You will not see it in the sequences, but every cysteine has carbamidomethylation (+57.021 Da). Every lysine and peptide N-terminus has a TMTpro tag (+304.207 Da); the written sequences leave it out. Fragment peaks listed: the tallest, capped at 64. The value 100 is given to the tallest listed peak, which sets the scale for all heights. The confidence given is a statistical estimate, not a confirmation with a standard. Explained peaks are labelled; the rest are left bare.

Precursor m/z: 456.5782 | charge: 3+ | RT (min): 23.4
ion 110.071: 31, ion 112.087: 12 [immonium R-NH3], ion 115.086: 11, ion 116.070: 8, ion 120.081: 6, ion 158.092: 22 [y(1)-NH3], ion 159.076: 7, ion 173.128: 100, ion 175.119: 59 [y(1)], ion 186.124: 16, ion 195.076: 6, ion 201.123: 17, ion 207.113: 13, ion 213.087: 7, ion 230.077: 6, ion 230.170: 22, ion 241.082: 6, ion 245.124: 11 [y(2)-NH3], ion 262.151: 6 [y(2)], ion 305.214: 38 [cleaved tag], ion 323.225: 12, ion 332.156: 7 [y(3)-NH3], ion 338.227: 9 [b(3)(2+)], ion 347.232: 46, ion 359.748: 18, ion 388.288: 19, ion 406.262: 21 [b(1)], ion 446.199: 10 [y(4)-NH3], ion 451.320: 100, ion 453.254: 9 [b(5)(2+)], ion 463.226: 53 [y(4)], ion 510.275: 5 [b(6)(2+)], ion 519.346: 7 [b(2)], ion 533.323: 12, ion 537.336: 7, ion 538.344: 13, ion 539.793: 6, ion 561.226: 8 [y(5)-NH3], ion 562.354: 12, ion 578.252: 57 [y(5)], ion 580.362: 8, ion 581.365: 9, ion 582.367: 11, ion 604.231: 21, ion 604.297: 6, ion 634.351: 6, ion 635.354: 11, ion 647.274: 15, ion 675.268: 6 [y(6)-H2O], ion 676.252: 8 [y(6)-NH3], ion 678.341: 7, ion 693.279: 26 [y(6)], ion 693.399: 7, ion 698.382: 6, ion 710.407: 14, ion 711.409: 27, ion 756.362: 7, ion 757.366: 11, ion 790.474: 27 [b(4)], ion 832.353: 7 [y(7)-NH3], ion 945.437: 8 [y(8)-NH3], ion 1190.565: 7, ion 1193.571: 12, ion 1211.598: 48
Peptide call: TLRN[Deamidated]DNSSR
Probability: 95%
Formula: C48[13C]7H95N17[15N]2O21; Precursor error: +0.2 ppm; Bonds covered: 8 of 8; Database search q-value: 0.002

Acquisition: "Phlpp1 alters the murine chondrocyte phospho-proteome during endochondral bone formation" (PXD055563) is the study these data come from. Organism(s): Mus musculus. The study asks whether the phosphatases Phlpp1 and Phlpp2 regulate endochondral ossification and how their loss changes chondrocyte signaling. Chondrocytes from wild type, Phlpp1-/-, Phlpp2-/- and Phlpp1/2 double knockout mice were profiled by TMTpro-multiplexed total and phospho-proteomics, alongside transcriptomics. Sample conditions: material: chondrocytes; extract: total protein (unenriched); fraction: 05. Protease: trypsin. Mass spectrometer: Orbitrap Fusion Lumos.